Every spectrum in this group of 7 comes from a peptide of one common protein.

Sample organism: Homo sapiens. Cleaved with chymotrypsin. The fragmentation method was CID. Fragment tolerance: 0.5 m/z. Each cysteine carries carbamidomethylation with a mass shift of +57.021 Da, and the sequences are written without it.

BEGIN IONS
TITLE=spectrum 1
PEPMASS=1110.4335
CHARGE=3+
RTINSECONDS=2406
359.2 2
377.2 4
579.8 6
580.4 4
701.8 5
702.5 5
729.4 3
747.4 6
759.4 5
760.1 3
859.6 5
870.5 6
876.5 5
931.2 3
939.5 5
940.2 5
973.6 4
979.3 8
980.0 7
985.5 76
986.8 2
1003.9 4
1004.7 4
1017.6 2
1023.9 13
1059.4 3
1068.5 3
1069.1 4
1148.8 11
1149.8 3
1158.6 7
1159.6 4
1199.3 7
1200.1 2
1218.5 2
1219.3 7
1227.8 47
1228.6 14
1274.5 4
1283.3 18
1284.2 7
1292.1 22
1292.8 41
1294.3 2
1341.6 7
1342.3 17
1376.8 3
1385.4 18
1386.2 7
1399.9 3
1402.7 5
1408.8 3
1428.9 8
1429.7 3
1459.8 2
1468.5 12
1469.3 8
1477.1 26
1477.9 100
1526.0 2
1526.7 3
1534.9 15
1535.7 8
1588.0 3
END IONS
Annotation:
b3	377.2
y9++	579.8
y11++	701.8
b7-H2O	729.4
b7	747.4
y12++	759.4
y14++	859.6
y7	870.5
b8	876.5
y15++	939.5
y25-H2O+++	979.3
y25+++	985.5
y16++	1003.9
y26+++	1023.9
y17++	1068.5
y18++	1148.8
y9	1158.6
y9 iso1	1159.6
y20++	1227.8
y21-H2O++ or y21-NH3++	1283.3
y21++	1292.1
y22++	1341.6
y23++	1385.4
y11	1402.7
y24++	1428.9
y25-H2O++ or y25-NH3++	1468.5
y25++	1477.1
y26++	1534.9
Best match: CTDPSSVEGTCEECSIDEDCKSNNGRWH
Posterior probability: 0.99

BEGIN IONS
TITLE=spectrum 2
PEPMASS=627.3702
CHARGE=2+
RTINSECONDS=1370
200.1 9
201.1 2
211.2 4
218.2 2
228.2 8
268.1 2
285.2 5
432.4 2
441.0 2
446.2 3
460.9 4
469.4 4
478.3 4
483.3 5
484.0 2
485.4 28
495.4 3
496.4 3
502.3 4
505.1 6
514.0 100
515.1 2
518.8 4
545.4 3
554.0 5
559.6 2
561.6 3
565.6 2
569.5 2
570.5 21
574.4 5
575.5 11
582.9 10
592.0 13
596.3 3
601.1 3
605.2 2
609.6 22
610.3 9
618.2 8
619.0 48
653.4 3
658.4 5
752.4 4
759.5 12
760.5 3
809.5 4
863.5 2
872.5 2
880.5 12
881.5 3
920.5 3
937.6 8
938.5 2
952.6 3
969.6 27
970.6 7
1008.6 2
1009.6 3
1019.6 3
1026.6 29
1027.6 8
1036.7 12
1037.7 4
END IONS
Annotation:
a2 or y2-H2O	200.1
b2-NH3	211.2
y2	218.2
b2	228.2
b3-NH3	268.1
b3	285.2
b5-NH3	478.3
y9++ or y5-NH3	485.4
b5	495.4
y5	502.3
y10++	514.0
y11++	570.5
b11++	582.9
b6	596.3
precursor-H2O++	618.2
y6	658.4
b7	752.4
y7	759.5
y7 iso1	760.5
b8-NH3	863.5
y8	872.5
b8	880.5
b8 iso1	881.5
b9-NH3	920.5
b9	937.6
b9 iso1	938.5
y9-NH3	952.6
y9	969.6
y9 iso1	970.6
y10-NH3	1009.6
b10-NH3	1019.6
y10	1026.6
y10 iso1	1027.6
b10	1036.7
b10 iso1	1037.7
Best match: NLGPITRKGVQA
Posterior probability: 0.99

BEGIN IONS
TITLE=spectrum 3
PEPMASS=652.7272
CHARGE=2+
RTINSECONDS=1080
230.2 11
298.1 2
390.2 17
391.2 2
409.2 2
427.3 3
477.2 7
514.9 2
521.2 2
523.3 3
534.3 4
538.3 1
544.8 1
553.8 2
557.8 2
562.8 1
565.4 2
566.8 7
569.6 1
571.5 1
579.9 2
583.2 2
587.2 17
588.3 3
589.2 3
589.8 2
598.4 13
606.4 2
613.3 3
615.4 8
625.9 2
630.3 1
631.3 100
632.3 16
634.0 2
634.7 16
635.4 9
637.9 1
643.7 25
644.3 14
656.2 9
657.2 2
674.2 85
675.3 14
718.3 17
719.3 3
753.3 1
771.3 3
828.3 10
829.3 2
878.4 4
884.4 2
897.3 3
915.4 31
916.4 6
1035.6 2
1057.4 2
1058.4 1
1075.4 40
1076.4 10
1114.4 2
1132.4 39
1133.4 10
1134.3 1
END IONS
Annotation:
y3	230.2
b2	298.1
y4	390.2
y4 iso1	391.2
b3	427.3
y5	477.2
y6	534.3
b10++	566.8
b4	587.2
b4 iso1	588.3
y7-H2O	613.3
b11++	615.4
y7	631.3
y7 iso1	632.3
precursor-H2O++	643.7
b5-H2O	656.2
b5-H2O iso1	657.2
b5	674.2
b5 iso1	675.3
y8	718.3
y8 iso1	719.3
b6	771.3
b7	828.3
b7 iso1	829.3
y9	878.4
b8-H2O	897.3
b8	915.4
b8 iso1	916.4
b9	1075.4
b9 iso1	1076.4
b10	1132.4
b10 iso1	1133.4
Best match: HCECSPGSCGPG
Posterior probability: 0.99

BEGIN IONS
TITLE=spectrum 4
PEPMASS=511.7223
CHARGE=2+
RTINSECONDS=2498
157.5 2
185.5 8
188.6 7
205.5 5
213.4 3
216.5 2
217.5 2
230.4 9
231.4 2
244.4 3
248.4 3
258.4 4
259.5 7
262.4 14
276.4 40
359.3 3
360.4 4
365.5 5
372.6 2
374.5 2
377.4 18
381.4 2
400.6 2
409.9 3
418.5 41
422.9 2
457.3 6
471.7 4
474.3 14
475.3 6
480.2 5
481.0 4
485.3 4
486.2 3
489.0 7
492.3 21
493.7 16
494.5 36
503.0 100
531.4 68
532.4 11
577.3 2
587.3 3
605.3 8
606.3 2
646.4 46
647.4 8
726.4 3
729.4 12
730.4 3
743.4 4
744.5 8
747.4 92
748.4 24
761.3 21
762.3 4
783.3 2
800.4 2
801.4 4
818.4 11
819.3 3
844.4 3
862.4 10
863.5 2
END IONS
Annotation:
y2	262.4
b2	276.4
b3-H2O	359.3
b3	377.4
y3	418.5
b4-H2O	474.3
b4	492.3
precursor-H2O++	503.0
y4	531.4
y4 iso1	532.4
b5-H2O	587.3
b5	605.3
b5 iso1	606.3
y5	646.4
y5 iso1	647.4
y6-H2O	729.4
b6-H2O	743.4
b6-NH3	744.5
y6	747.4
y6 iso1	748.4
b6	761.3
b6 iso1	762.3
b7-H2O	800.4
b7-NH3	801.4
b7	818.4
b7 iso1	819.3
y7-H2O	844.4
y7	862.4
y7 iso1	863.5
Best match: CDTDLRGW
Posterior probability: 0.99

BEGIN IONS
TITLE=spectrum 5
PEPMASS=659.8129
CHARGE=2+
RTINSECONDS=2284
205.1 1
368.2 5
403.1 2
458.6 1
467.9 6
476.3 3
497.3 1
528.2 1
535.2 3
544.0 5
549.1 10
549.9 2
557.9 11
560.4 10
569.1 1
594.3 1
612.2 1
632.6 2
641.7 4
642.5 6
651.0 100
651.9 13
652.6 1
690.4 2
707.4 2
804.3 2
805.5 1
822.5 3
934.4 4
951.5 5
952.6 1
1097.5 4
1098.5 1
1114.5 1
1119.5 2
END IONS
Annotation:
y1	205.1
y2	368.2
b4-NH3	476.3
y3	497.3
b9++	557.9
y8++	560.4
y4	612.2
precursor-H2O++	651.0
b6-NH3	690.4
b6	707.4
b7	822.5
b8-NH3	934.4
b8	951.5
b8 iso1	952.6
b9-NH3	1097.5
b9-NH3 iso1	1098.5
y8	1119.5
Best match: QAHRTLDEYW
Posterior probability: 0.99

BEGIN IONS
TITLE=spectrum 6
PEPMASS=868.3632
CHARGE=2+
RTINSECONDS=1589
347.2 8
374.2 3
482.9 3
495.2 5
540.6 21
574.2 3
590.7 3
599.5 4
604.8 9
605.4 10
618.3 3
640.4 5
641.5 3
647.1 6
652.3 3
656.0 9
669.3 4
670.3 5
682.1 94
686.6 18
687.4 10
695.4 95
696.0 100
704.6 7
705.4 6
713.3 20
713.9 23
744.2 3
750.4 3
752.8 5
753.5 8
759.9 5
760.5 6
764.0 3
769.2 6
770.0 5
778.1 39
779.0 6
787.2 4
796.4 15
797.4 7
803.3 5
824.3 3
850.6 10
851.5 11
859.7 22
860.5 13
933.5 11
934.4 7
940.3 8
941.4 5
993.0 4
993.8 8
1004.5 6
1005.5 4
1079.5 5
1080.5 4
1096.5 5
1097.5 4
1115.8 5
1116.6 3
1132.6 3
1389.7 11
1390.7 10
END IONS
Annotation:
b3	347.2
y5	640.4
b11++	656.0
y11-H2O++	686.6
y11++	695.4
b12++	713.3
b13++	778.1
y6	796.4
y6 iso1	797.4
b7	803.3
y7	933.5
y7 iso1	934.4
b8	940.3
b8 iso1	941.4
y8	1004.5
y8 iso1	1005.5
b9-NH3	1079.5
b9-NH3 iso1	1080.5
b9	1096.5
b9 iso1	1097.5
y9	1132.6
y11	1389.7
y11 iso1	1390.7
Best match: CADPCQAHRTLDEY
Posterior probability: 0.99

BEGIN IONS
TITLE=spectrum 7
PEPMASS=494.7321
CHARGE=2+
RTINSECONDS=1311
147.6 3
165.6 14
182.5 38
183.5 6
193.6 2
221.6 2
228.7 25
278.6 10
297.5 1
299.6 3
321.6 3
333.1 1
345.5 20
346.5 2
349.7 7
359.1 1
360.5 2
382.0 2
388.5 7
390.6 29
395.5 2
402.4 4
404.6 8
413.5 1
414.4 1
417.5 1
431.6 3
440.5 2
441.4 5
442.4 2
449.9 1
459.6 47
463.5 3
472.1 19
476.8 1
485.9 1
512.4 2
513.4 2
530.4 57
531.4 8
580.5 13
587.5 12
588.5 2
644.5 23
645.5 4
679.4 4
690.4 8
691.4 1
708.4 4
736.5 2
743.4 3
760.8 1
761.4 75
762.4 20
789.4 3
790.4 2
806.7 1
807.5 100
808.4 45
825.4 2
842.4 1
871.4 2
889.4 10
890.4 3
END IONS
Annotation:
y1	182.5
y2	345.5
y3	402.4
b8++	404.6
y4 or b4	459.6
b5-NH3	513.4
y5	530.4
y5 iso1	531.4
b6	587.5
b6 iso1	588.5
b7	644.5
b7 iso1	645.5
y6	690.4
y6 iso1	691.4
y7	761.4
y7 iso1	762.4
b8-H2O	789.4
b8-H2O iso1	790.4
b8	807.5
b8 iso1	808.4
y8	889.4
y8 iso1	890.4
Best match: VKACAGGYY
Posterior probability: 0.99

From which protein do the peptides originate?
Uromodulin (UMOD, P07911).

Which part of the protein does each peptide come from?
HCECSPGSCGPG (147-158), CADPCQAHRTLDEY (170-183), QAHRTLDEYW (175-184), CDTDLRGW (195-202), VKACAGGYY (264-272), CTDPSSVEGTCEECSIDEDCKSNNGRWH (287-314), NLGPITRKGVQA (600-611).

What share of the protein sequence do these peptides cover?
84 of 640 residues (13%).